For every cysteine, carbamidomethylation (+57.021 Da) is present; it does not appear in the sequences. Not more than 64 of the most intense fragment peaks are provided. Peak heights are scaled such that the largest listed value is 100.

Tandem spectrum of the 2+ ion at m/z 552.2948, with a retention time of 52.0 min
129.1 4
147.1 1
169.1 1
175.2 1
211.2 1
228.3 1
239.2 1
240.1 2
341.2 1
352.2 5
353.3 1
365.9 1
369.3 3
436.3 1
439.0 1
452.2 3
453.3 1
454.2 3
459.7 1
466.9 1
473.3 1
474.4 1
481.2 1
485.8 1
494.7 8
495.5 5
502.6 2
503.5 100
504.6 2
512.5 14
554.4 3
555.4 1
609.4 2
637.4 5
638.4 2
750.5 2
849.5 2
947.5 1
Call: RVIT[Phospho]GGAPPR
Assignment confidence: almost certain, 99%
Next best: none found
Mods: phosphorylation on T4
Molecular formula: C44H79N16O15P
Precursor error: +9.2 ppm
Cleavages seen: 2 of 9
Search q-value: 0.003
Protein: Uncharacterized protein JIP4 (JIP4, Q03361)
Residues: 659-668
Protein's organism: Saccharomyces cerevisiae
Neutral mass: 1102.575 Da
Order not fixed by the main ion series: R1-T4, G5-P9
Assigned peaks: a1 at 129.1 | y1 at 175.2 | b4-H3PO4 at 452.2 | b4-H3PO4 iso1 at 453.3 | precursor-H3PO4 2+ at 503.5 | y6 at 554.4 | y6 iso1 at 555.4 | y8-H3PO4 at 750.5 | y9-H3PO4 at 849.5

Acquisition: The sample analysed here came from Saccharomyces cerevisiae. Proteins were cut into peptides with trypsin. The instrument in this experiment was Orbitrap Fusion Lumos. Fragment masses are of low resolution, good to about 0.5 m/z.